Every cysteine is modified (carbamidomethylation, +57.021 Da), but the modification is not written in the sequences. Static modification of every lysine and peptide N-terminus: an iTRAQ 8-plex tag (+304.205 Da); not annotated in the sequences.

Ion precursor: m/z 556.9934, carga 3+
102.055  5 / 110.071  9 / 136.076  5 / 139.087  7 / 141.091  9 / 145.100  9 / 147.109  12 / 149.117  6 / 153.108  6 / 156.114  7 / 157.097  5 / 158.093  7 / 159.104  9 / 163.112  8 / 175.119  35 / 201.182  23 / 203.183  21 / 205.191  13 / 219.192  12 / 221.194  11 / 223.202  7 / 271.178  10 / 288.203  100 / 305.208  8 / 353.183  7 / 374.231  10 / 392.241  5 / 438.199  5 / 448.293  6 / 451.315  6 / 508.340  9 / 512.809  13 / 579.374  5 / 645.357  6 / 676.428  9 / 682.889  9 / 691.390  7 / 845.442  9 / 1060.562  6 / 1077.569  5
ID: SKAELEDLR
Confidence: near certain
Could also be: n/a
Calculated mass: 1667.9668 Da
Measured neutral mass: 1667.958 Da
Annotated peaks:
| m/z | ion |
|---|---|
| 288.203 | y2 |
| 175.119 | y1 |
| 512.809 | b4^2 |
| 271.178 | y2-NH3 |
| 682.889 | b7-NH3^2 |
| 845.442 | y7 |
| 158.093 | y1-NH3 |
| 691.390 | b7^2 |
| 645.357 | y5 |
| 448.293 | b3^2 |
| 102.055 | imm. E |
| 392.241 | b1 |

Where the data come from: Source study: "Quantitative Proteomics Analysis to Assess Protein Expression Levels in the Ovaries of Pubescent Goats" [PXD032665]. The sample comes from Capra hircus. The sample: strain: Anhui white goat; material: ovary; itraq mix: prepubertal and pubertal ovaries. Protein digestion was performed with trypsin. The mass spectrometer used for acquisition was Q Exactive HF.